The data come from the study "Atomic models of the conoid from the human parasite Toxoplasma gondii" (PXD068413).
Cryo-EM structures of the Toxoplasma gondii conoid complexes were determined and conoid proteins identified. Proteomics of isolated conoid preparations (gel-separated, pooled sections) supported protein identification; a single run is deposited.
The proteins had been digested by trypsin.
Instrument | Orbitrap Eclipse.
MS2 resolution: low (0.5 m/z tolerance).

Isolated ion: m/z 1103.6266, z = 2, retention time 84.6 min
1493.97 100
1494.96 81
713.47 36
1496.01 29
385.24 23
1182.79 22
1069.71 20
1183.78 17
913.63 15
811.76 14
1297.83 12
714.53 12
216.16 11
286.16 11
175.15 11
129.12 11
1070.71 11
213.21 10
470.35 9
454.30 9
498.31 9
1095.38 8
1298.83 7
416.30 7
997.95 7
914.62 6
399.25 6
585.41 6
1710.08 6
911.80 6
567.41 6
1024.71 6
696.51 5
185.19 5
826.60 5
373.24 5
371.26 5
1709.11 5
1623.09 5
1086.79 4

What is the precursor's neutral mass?
The neutral mass is 2205.239 Da, from (m/z − 1.00728) × 2.

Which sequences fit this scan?
VLGDLSKPVDLGVSLPAELQR
Posterior probability: 0.99
Also possible: none

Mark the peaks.
* 175.15 = y1
* 185.19 = a2
* 213.21 = b2
* 286.16 = y2-NH3
* 385.24 = b4
* 399.25 = y3-NH3
* 416.30 = y3
* 470.35 = a5
* 498.31 = b5
* 567.41 = b6-H2O
* 585.41 = b6
* 696.51 = b7-NH3
* 713.47 = y6 or b7
* 811.76 = y15++
* 826.60 = y7
* 911.80 = y17++
* 913.63 = y8
* 914.62 = y8 iso1
* 997.95 = y19++
* 1024.71 = b10
* 1069.71 = y10
* 1070.71 = y10 iso1
* 1182.79 = y11
* 1183.78 = y11 iso1
* 1297.83 = y12
* 1298.83 = y12 iso1
* 1493.97 = y14 or b15
* 1709.11 = y16
* 1710.08 = y16 iso1

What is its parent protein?
Uncharacterized protein (TGME49_258090, S8GBZ2), residues 107 to 127.

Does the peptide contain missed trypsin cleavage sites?
No missed cleavages.

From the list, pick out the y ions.
y1, y3, y7, y8, y10, y11, y12, y15, y16, y17 and y19.